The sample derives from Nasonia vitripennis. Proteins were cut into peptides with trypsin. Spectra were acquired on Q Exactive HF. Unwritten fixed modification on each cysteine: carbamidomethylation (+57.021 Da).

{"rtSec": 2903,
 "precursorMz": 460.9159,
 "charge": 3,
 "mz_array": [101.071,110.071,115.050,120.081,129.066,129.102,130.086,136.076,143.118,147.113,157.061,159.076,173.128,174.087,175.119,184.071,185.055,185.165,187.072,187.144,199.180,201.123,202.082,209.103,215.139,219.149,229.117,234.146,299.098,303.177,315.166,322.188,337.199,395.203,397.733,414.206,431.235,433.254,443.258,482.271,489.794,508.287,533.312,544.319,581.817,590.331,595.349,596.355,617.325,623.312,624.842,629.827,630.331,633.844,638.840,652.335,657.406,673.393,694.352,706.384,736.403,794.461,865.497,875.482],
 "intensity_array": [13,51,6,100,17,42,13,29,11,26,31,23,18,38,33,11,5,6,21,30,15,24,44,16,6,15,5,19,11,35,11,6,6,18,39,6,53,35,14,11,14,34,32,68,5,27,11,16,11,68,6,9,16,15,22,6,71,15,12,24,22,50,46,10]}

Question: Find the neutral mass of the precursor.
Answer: A neutral mass of 1379.726 Da follows from (m/z − 1.00728) × 3.

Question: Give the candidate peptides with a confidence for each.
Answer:
* NSNSLAHLLQGAR - very high

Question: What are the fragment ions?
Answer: immonium Q (101.071), immonium H (110.071), internal-GA (129.066), internal-SL-CO (173.128), a2 (174.087), y1 (175.119), b2-H2O (184.071), b2-NH3 (185.055), internal-SL (201.123), b2 (202.082), internal-AH (209.103), b3-NH3 (299.098), y3 (303.177), internal-NSL (315.166), internal-LAH (322.188), y7^2+ (397.733), y4-NH3 (414.206), y4 (431.235), y8^2+ (433.254), y9^2+ (489.794), y10^2+ (533.312), y5 (544.319), y11-NH3^2+ (581.817), y11^2+ (590.331), y12-H2O^2+ (624.842), y12^2+ (633.844), y6 (657.406), y7 (794.461), y8 (865.497)

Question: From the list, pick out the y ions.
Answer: y1, y3, y4, y5, y6, y7, y8, y9, y10, y11 and y12.

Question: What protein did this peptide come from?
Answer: N-alpha-acetyltransferase 15, NatA auxiliary subunit (A0A7M7Q6R8), residues 755 to 767.

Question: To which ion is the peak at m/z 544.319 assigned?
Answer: The peak at m/z 544.319 belongs to y5, i.e. the last 5 residues (LQGAR), charge 1+.